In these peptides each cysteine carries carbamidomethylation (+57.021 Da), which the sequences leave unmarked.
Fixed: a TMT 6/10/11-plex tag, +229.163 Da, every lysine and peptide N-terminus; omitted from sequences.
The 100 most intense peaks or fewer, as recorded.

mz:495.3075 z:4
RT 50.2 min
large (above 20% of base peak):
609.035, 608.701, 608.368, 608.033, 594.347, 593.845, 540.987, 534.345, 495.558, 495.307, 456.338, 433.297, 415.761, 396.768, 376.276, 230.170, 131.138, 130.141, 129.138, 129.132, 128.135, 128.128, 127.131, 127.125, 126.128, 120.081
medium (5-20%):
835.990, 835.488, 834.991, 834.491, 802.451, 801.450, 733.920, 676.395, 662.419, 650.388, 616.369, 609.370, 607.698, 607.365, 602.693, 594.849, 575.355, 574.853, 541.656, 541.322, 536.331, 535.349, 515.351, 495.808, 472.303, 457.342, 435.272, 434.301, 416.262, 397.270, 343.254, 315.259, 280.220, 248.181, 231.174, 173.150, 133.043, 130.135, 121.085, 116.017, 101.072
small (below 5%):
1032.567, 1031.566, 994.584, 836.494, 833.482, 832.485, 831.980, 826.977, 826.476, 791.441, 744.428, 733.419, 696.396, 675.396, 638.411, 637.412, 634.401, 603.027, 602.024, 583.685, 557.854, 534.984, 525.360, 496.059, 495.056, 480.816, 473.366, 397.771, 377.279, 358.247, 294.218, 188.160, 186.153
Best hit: KQDLQDLFRK [0.99]
Elemental formula: C81[13C]12H155N20[15N]3O23
Precursor error: +1.5 ppm
Bond coverage: 8 of 9
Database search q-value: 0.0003
From protein: Carnitine O-palmitoyltransferase 1, muscle isoform (Cpt1b, Q924X2)
Residues: 626-635
Taxon: Mus musculus
Precursor neutral mass: 1977.201 Da
Stretches of unproven order: F8-R9
Peak labels: 126.128 = reporter ion, 127.125 = reporter ion, 230.170 = intact tag, 593.845 = b6 2+, 128.128 = reporter ion, 415.761 = b3 2+, 120.081 = immonium F, 127.131 = reporter ion, 131.138 = reporter ion, 396.768 = y4 2+, 128.135 = reporter ion, 495.307 = precursor 4+, 129.138 = reporter ion, 129.132 = reporter ion, 495.558 = precursor 4+ 13C, 594.347 = b6 2+ 13C, 376.276 = y1, 130.141 = reporter ion, 574.853 = y7 2+, 495.808 = precursor 4+ 13C2, 397.270 = y4 2+ 13C, 416.262 = b3 2+ 13C, 130.135 = reporter ion, 662.419 = y3-NH3, 515.351 = y2-NH3, 472.303 = b4 2+, 101.072 = immonium Q, 575.355 = y7 2+ 13C, 594.849 = b6 2+ 13C2, 231.174 = intact tag 13C, 650.388 = b7 2+, 121.085 = immonium F 13C, 536.331 = b5 2+, 377.279 = y1 13C, 696.396 = y9 2+, 358.247 = b2 2+, 496.059 = precursor 4+ 13C3, 294.218 = b1 2+, 397.771 = y4 2+ 13C2, 534.984 = b9 3+
Likely interfering peptide: IICQGFTGK (3+, m/z 494.62): 433.297 = y2, 456.338 = b2, 534.345 = y3, 616.369 = b3, 744.428 = b4, 801.450 = b5

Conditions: Source species: Mus musculus. Experimental condition: strain: C57BL/6J; material: heart left ventricle. The proteins underwent trypsin digestion. MS/MS on Q Exactive, fragmentation by HCD.